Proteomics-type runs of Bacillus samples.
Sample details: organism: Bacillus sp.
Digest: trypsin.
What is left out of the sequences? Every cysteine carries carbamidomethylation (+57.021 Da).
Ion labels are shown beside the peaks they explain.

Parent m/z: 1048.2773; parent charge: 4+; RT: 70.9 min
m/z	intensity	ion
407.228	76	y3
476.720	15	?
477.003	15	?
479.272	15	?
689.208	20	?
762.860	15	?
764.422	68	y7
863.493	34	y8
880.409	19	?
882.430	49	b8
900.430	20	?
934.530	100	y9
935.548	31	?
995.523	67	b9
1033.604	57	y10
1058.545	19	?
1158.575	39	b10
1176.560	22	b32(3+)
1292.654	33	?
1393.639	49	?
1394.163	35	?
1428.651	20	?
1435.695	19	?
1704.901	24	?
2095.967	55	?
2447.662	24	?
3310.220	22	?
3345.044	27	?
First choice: DDLVRPADLYLEGSDQYRGWFNSSLSTAVAVTGKAPYK
P(correct): 60%